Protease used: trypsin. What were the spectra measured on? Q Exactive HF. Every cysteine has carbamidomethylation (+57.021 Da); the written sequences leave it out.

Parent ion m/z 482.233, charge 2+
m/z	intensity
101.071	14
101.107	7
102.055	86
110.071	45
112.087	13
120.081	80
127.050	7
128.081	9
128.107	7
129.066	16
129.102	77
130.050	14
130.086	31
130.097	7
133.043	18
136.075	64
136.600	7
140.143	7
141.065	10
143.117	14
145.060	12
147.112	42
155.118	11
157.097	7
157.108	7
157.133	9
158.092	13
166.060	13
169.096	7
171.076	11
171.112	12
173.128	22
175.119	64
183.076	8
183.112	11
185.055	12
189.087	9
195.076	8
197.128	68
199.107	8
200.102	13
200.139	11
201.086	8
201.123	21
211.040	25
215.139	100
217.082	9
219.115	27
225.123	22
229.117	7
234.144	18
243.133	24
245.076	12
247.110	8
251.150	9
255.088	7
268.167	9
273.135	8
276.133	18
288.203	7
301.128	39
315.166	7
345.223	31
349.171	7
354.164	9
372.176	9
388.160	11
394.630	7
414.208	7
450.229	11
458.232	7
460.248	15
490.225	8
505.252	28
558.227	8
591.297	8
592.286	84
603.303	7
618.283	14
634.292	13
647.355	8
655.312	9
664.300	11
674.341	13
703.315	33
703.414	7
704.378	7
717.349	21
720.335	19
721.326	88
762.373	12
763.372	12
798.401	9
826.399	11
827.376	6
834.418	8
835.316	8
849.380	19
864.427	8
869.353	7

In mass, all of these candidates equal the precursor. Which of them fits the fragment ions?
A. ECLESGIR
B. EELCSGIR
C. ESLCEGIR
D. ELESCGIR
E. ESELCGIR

D, sequence ELESCGIR. Per candidate, the matched b and y ions number 4 for A, 6 for B, 6 for C, 9 for D and 6 for E.

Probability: 0.99
Peak assignments: 102.06 a1, 112.09 immonium R-NH3, 133.04 immonium C(cam), 157.11 y1-H2O, 158.09 y1-NH3, 175.12 y1, 215.14 a2, 225.12 b2-H2O, 243.13 b2, 288.20 y2, 345.22 y3, 354.16 b3-H2O, 372.18 b3, 505.25 y4, 592.29 y5, 703.32 y6-H2O, 721.33 y6, 834.42 y7